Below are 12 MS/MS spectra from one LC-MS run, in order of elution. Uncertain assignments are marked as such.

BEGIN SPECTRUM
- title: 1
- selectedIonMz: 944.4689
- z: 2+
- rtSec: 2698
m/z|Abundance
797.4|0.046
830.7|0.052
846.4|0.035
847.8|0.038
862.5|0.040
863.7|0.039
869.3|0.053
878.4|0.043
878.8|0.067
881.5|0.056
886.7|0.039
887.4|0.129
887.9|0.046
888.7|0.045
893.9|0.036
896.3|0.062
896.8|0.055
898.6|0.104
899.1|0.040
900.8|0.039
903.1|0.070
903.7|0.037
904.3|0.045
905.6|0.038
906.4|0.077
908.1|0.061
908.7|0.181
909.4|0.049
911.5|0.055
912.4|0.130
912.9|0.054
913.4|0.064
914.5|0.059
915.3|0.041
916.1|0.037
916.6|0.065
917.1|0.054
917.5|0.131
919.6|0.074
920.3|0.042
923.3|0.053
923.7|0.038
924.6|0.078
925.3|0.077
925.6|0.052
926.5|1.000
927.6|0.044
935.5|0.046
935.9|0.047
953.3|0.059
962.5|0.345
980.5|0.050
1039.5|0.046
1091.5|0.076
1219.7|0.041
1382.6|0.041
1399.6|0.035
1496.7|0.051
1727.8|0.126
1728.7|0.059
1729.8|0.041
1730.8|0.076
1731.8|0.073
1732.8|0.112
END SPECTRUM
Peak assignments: y10+ 1091.5 | b6+ 911.5 | y13+ 1496.7 | b4+ 797.4 | b7+ 1039.5 | y11+ 1219.7 | b10+ 1399.6
Peptide: [TMTpro]-SNYQGGQSC[Carbamidomethyl]ISVQR
Estimated probability: 0.90
Alternatives: none
Modifications: a TMTpro tag on the N-terminus and carbamidomethylation on C9
Elemental formula: C71[13C]7H127N23[15N]2O27S
Peptide ends: one end was not made by the enzyme

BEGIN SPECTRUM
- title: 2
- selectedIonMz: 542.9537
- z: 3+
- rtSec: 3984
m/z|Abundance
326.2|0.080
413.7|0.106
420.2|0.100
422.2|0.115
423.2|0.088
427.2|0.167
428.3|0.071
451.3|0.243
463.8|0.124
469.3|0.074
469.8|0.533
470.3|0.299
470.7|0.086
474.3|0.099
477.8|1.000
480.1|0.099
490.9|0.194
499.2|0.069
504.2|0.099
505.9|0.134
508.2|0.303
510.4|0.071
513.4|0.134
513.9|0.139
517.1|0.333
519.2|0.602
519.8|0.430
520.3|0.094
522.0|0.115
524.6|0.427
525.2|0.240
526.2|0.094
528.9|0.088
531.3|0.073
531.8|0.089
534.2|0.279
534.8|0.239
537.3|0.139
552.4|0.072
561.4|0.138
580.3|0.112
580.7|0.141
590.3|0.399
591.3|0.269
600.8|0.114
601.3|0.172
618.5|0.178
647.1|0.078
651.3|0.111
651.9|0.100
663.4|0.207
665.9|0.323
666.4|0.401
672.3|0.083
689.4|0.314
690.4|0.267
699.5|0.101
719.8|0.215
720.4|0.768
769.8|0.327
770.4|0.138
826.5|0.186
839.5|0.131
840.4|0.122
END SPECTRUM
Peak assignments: b7++ 519.2 | b6++ 469.8 | y5+ 590.3 | b11++ 769.8 | y6+ 689.4 | b10++ 719.8 | y4+ 427.2 | b3+ 561.4 | b5+ 839.5 | b8++ 600.8 | b9++ 651.3 | y3+ 326.2 | b7-H2O++ 510.4
Peptide: [TMTpro]-QGAYDVVYTHVA
Estimated probability: 0.99
Alternatives: none
Modifications: a TMTpro tag on the N-terminus
Elemental formula: C68[13C]7H112N16[15N]2O22
From protein: Antibiotic biosynthesis monooxygenase domain protein (KY5_6673, A0A291QJ06)
Organism: Streptomyces formicae
Peptide ends: one end was not made by the enzyme

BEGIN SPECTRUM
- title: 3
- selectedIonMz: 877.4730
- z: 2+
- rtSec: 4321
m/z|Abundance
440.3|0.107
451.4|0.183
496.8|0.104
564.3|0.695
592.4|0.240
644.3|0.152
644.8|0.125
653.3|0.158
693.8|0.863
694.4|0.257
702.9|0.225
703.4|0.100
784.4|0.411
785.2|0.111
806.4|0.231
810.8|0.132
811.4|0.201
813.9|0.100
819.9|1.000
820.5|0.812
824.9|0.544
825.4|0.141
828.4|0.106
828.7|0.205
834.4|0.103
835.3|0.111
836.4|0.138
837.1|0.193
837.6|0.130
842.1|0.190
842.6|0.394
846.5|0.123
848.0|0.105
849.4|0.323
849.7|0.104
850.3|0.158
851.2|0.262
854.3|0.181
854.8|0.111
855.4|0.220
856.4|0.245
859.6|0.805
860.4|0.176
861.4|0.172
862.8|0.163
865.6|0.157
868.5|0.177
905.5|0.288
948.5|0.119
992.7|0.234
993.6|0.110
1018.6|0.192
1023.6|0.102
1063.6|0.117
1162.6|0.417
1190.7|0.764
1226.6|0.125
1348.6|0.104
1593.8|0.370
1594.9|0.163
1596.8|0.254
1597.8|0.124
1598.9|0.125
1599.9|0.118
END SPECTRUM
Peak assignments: b9+ 1190.7 | y5+ or a3+ 564.3 | y11+ 1162.6 | y8+ 849.4 | b6+ 905.5 | b3+ 592.4 | b5+ 806.4 | b7+ 1018.6 | p-H2O++ 868.5 | y9+ 948.5 | y13+ 1348.6
Peptide: [TMTpro]-TADTIVIGDAGNFR
Estimated probability: 0.99
Alternatives: none
Modifications: a TMTpro tag on the N-terminus
Elemental formula: C70[13C]7H125N19[15N]2O25
From protein: Catalyzes the cleavage of p-aminobenzoyl-glutamate to p-aminobenzoate and glutamate, subunit A (KY5_0868, A0A291Q315)
Organism: Streptomyces formicae
Peptide ends: one end was not made by the enzyme

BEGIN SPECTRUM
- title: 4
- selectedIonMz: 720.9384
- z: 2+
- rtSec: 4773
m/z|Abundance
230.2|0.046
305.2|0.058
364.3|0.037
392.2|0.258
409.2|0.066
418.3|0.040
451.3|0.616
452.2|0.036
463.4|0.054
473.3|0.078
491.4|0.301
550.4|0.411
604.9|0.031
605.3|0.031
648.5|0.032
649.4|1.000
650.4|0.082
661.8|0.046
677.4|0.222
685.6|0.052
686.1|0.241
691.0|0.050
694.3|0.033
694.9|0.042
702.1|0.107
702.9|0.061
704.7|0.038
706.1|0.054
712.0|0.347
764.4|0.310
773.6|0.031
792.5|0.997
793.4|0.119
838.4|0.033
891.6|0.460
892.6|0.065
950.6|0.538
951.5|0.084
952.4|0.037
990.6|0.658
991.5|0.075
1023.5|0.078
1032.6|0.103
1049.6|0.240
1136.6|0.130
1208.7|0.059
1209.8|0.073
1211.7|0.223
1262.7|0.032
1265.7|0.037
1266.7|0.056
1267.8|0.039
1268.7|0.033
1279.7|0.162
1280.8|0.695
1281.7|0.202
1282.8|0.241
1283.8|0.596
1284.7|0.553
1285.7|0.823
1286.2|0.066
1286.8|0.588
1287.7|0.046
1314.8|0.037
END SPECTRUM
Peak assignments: y3+ or a3+ 649.4 | b4+ 792.5 | b6+ 990.6 | y1+ 451.3 | y5+ 950.6 | b5+ 891.6 | y2+ 550.4 | p-H2O++ 712.0 | y4+ 764.4 | b2+ 491.4 | b1+ 392.2 | y6+ 1049.6 | b3+ 677.4 | b4+ isotope 793.4 | y6-NH3+ 1032.6 | y5+ isotope 951.5 | b2-H2O+ 473.3 | b6+ isotope 991.5 | b5+ isotope 892.6 | a2+ 463.4 | a1+ 364.3 | y1+ isotope 452.2
Peptide: [TMTpro]-SVWDVVK[TMTpro]
Estimated probability: 0.99
Alternatives: none
Modifications: a TMTpro tag on the N-terminus and a TMTpro tag on K7
Elemental formula: C55[13C]14H111N11[15N]4O17
From protein: UDP-glucose 4-epimerase (KY5_0697c, A0A291Q2J6)
Organism: Streptomyces formicae
Peptide ends: one end was not made by the enzyme

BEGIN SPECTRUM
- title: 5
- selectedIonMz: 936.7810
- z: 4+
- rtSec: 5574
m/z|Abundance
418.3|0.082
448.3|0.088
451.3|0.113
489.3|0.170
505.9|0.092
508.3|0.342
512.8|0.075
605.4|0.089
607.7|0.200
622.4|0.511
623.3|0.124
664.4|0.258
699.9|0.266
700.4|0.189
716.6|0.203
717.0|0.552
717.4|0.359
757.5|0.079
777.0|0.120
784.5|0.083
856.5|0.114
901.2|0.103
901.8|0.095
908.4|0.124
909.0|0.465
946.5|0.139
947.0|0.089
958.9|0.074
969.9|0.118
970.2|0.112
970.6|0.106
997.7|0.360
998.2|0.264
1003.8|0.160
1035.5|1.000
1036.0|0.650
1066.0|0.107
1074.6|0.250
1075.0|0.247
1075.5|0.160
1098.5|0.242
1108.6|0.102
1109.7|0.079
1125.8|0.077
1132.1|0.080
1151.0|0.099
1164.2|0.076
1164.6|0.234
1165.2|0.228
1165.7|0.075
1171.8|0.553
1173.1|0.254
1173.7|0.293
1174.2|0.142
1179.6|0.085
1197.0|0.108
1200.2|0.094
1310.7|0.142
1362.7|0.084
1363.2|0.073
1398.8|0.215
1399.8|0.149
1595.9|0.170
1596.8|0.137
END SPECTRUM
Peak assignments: y3+ 622.4 | y4-H2O+ 717.4 | y2+ 508.3 | y20++ 1173.1 | b12+ 1398.8 | b12+ isotope 1399.8 | b11-NH3+ 1310.7 | y3+ isotope 623.3 | b6+ 856.5 | y1+ 451.3 | y3-NH3+ 605.4 | b25++ 1362.7 | b5+ 757.5 | y20-H2O++ 1164.2
Peptide: [TMTpro]-QGPGLVTAADIAPPAGVEVHNPDLVLATLNGK[TMTpro] isolated at M+1
Estimated probability: 0.80
Alternatives: [TMTpro]-QGPGLVTAADIAPPAGVEVHNPDLVLATLN[Deamidated]GK[TMTpro] (confidence 0.05)
A deamidated peptide is hard to tell from a heavier isotope of the unmodified one.
From protein: DNA-directed RNA polymerase subunit alpha (rpoA, A0A291QDG2)
Organism: Streptomyces formicae

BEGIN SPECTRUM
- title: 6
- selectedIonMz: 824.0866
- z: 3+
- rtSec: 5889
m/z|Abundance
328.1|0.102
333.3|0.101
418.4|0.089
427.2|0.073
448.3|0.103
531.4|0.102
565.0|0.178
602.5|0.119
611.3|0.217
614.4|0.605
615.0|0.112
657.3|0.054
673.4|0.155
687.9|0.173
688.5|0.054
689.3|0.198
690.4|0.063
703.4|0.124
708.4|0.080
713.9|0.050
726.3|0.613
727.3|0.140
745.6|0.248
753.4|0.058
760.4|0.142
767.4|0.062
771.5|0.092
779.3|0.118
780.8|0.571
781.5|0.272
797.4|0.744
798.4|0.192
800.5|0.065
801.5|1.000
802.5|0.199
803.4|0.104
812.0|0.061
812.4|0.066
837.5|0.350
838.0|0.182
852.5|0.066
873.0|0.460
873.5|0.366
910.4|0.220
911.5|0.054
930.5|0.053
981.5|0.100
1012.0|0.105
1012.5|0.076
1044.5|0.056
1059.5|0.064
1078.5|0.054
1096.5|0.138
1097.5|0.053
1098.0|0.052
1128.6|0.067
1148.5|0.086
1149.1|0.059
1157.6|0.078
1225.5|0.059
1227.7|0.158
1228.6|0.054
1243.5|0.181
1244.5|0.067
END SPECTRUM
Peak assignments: b5+ 801.5 | y7+ 797.4 | y6+ 726.3 | b9++ 614.4 | b12++ 780.8 | b14++ 873.0 | b13++ 837.5 | b11++ 745.6 | y8+ 910.4 | y5+ 611.3 | b5+ isotope 802.5 | y7+ isotope 798.4 | y11+ 1243.5 | b8++ 565.0 | b10++ 687.9 | b9+ 1227.7 | b4+ 673.4 | y6+ isotope 727.3 | y10+ 1096.5 | b3+ 602.5 | y7-H2O+ 779.3 | b16++ 1012.0 | y4+ 448.3 | b2+ 531.4 | y3+ 333.3 | y9+ 981.5 | b1+ 418.4 | b19++ 1148.5 | y6-H2O+ 708.4 | y11+ isotope 1244.5 | b8+ 1128.6 | y11-H2O+ 1225.5 | y8+ isotope 911.5 | b9+ isotope 1228.6 | y10-H2O+ 1078.5 | y10+ isotope 1097.5 | b15++ 930.5 | b18++ 1098.0
Peptide: [TMTpro]-IIAAQPDDVFDALADYN[Deamidated]GTR
Estimated probability: 0.95
Alternatives: none
Modifications: a TMTpro tag on the N-terminus and deamidation on N17
Elemental formula: C103[13C]7H169N25[15N]2O37
From protein: KanY protein (KY5_6795, A0A291QK33)
Organism: Streptomyces formicae

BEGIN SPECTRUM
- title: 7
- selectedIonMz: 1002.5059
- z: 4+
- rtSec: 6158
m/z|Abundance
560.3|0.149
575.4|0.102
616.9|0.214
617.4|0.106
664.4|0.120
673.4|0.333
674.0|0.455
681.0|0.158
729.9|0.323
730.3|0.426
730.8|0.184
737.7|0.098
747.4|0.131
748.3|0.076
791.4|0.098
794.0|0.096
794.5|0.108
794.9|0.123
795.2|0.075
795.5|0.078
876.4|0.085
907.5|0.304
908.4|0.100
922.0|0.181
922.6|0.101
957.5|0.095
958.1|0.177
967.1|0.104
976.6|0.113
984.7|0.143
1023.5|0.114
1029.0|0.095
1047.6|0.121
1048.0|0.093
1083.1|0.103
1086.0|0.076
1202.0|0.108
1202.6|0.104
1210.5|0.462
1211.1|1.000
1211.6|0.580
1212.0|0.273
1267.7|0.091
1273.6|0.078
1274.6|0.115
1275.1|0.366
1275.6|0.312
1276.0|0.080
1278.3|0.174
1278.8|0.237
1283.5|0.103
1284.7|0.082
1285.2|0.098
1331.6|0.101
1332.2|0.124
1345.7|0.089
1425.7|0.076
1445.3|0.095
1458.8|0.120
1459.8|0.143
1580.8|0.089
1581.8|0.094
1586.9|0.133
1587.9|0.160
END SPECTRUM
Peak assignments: y23++ 1211.1 | y7-NH3+ or b13++ 730.3 | y24++ 1275.1 | b12++ 673.4 | b8+ 907.5 | b14+ isotope 1587.9 | b14+ 1586.9 | y7+ 747.4 | b13+ 1458.8 | y9+ 1023.5 | b4+ 575.4 | y25++ 1331.6 | b8+ isotope 908.4 | y14+ isotope 1581.8 | y14+ 1580.8 | b12+ 1345.7 | y8+ 876.4 | y7+ isotope 748.3
Peptide: [TMTpro]-GAAASGSTPDLLIQPADPAEGTTPIEFAFESELDGAR isolated at M+1
Estimated probability: 0.90
Alternatives: none
Modifications: a TMTpro tag on the N-terminus
Elemental formula: C169[13C]7H274N42[15N]2O62
From protein: Ig-like domain repeat protein (KY5_5117, A0A291QFC0)
Organism: Streptomyces formicae

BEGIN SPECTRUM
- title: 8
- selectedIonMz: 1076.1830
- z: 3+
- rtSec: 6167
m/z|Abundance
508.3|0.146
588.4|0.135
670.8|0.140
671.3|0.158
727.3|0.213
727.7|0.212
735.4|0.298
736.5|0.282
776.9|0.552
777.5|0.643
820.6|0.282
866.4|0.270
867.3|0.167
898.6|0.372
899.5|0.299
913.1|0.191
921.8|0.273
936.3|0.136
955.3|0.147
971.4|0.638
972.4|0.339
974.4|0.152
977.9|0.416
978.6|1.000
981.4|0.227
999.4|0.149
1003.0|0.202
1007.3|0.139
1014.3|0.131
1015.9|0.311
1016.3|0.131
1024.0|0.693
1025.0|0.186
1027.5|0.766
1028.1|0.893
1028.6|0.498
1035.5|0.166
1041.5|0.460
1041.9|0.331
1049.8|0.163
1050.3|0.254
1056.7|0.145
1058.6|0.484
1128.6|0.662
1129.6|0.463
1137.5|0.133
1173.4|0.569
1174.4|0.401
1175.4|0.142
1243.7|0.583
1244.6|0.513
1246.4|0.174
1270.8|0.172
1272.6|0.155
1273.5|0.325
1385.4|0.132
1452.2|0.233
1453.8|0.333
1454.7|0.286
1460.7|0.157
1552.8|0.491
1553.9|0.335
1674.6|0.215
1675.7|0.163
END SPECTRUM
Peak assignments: b16++ 1027.5 | b18++ or b7+ 1128.6 | y9+ 971.4 | b8+ 1243.7 | y11+ 1173.4 | b8+ isotope 1244.6 | b11+ 1552.8 | b15++ 977.9 | y11+ isotope 1174.4 | b5+ 898.6 | y9+ isotope 972.4 | b11+ isotope 1553.9 | b10+ 1453.8 | b4+ 735.4 | b10+ isotope 1454.7 | b12++ 820.6 | b14++ 921.8 | y16+ 1674.6 | y16+ isotope 1675.7 | b24++ 1460.7 | y12+ 1272.6 | b3+ 588.4
Peptide: [TMTpro]-GILFYTEDPIVSSDIVSDPASC[Carbamidomethyl]TFDSS
Estimated probability: 0.90
Alternatives: none
Modifications: a TMTpro tag on the N-terminus and carbamidomethylation on C22
Elemental formula: C136[13C]7H217N29[15N]2O51S
From protein: NAD-dependent glyceraldehyde-3-phosphate dehydrogenase (KY5_1871c, A0A291Q5A1)
Organism: Streptomyces formicae
Peptide ends: one end was not made by the enzyme

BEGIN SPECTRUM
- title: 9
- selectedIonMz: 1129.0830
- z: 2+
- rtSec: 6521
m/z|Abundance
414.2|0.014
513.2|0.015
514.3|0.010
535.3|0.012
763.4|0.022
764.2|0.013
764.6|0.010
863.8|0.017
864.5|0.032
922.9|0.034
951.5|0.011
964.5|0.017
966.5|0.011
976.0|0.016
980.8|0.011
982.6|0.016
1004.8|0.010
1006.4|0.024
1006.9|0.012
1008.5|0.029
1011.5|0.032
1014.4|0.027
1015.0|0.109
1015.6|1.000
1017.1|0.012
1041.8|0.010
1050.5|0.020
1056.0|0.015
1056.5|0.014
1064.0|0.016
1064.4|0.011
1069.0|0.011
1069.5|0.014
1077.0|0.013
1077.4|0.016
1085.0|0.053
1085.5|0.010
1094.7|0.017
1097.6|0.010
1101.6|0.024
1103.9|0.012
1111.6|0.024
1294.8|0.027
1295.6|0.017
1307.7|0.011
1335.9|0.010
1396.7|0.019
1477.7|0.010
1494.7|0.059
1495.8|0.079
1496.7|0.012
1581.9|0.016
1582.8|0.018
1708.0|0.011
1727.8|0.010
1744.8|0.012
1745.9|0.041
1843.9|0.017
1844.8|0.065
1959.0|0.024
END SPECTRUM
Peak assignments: b16++ 1015.0 | b11+ 1494.7 | b9+ 1294.8 | y7+ 763.4 | b9+ isotope 1295.6 | y7+ isotope 764.2
Peptide: [TMTpro]-GVFEDVVDETVSYVNAPL
Estimated probability: 0.90
Alternatives: none
Modifications: a TMTpro tag on the N-terminus
Elemental formula: C96[13C]7H158N20[15N]2O34
Peptide ends: one end was not made by the enzyme

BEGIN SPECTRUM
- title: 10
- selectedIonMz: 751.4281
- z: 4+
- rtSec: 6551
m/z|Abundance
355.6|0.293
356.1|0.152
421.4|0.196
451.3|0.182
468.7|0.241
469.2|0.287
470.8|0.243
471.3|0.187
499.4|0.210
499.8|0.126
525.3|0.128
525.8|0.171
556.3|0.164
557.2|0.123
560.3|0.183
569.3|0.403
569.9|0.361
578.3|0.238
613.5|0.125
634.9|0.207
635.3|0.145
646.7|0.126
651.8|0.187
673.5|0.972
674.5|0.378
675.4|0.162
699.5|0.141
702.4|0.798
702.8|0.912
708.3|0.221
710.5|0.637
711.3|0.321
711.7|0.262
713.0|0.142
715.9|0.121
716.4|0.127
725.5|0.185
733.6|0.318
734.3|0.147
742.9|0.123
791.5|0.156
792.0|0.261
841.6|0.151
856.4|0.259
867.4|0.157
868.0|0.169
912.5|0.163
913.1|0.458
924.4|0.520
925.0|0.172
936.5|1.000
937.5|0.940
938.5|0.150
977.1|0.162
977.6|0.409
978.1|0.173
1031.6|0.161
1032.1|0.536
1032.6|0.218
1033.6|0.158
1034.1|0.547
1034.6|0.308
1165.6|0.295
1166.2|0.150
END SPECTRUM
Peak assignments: y9+ 936.5 | b4+ 673.5 | y7+ 710.5 | b18++ 1034.1 | y17++ 924.4 | b4+ isotope 674.5 | y7+ isotope 711.3 | y23++ 1165.6 | b15++ 856.4 | y10-NH3+ 1032.6 | b3+ 560.3 | y5+ 556.3 | b17++ 977.1 | y20++ or y10-H2O+ 1031.6 | y10-NH3+ isotope 1033.6 | y16++ 867.4 | b14++ 791.5 | b6+ 841.6 | y6+ 613.5
Peptide: [TMTpro]-AAILPAVGSALEIAEIELPEPGPGQVR isolated at M+1
Estimated probability: 0.90
Alternatives: none
Modifications: a TMTpro tag on the N-terminus
Elemental formula: C129[13C]7H226N32[15N]2O41
From protein: Putative alcohol dehydrogenase (Zinc-binding) (KY5_1574c, A0A291Q4R9)
Organism: Streptomyces formicae

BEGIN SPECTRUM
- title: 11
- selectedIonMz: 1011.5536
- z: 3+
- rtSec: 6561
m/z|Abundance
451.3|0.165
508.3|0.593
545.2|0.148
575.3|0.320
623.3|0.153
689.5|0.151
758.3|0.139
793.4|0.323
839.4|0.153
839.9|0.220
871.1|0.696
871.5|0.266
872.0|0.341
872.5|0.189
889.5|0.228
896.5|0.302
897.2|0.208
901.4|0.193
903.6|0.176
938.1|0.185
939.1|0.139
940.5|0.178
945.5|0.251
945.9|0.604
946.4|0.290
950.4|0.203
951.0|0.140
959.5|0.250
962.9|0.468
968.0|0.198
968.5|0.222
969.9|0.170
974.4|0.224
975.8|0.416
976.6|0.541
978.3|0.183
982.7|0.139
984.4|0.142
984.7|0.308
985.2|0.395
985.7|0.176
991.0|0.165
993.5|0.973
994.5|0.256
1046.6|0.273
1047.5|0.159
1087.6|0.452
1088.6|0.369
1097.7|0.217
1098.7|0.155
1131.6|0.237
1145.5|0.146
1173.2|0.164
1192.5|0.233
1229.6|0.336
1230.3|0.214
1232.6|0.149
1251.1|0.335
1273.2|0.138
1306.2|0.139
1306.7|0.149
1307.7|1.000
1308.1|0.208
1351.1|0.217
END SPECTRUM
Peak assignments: b18++ 993.5 | b8+ or b20++ 1087.6 | b23++ 1229.6 | y5+ 575.3 | b18-H2O++ 984.7 | y10+ 1046.6 | y9+ 945.5 | b7+ 974.4 | b25++ 1308.1 | b6+ 903.6 | y10+ isotope 1047.5 | y11+ 1145.5 | b24++ 1273.2
Peptide: [TMTpro]-VGDEVVAIGSPEGLTGTVTSGIISALER isolated at M+1
Estimated probability: 0.90
Alternatives: none
Modifications: a TMTpro tag on the N-terminus
Elemental formula: C125[13C]7H224N32[15N]2O46
From protein: Putative protease (KY5_3795, A0A291QBH1)
Organism: Streptomyces formicae

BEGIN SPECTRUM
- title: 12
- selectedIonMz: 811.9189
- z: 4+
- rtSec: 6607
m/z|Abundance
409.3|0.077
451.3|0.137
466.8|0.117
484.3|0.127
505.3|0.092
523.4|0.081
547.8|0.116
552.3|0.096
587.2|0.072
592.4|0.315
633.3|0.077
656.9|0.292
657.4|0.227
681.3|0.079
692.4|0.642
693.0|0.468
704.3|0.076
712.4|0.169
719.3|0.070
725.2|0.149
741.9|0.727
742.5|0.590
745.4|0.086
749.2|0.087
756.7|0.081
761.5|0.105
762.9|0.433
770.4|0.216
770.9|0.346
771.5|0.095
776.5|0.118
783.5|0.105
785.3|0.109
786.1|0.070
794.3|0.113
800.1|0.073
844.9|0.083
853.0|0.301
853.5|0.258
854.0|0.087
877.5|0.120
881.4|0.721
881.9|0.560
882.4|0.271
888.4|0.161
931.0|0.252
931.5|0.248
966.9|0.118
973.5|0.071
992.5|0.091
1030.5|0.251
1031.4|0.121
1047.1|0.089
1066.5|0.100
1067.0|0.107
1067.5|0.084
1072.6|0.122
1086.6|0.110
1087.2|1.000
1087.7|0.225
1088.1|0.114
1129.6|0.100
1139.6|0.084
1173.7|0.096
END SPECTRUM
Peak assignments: y18++ 881.4 | b10++ 692.4 | b8++ 592.4 | y17++ 853.0 | y19++ 931.0 | y22++ 1067.0 | b4+ 783.5 | y5+ 505.3 | y6+ 633.3
Peptide: [TMTpro]-YAPFESLAEAVGPDTALVAFSAVQSADGR isolated at M+1
Estimated probability: 0.90
Alternatives: none
Modifications: a TMTpro tag on the N-terminus
Elemental formula: C139[13C]7H224N34[15N]2O47
From protein: Cysteine desulfurase (KY5_1785c, A0A291Q5P6)
Organism: Streptomyces formicae

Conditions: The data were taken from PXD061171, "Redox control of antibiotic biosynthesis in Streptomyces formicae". organism=Streptomyces formicae. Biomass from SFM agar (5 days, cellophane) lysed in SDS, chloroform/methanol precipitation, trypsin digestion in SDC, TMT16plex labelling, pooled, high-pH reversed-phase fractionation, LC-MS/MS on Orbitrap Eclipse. Recorded for this sample: material: whole-cell biomass; medium: SFM agar; time: 5 days growth. The digesting enzyme was trypsin. Instrument used: Orbitrap Eclipse. Fragmentation used: CID. Fragment m/z values are accurate only to about 0.5.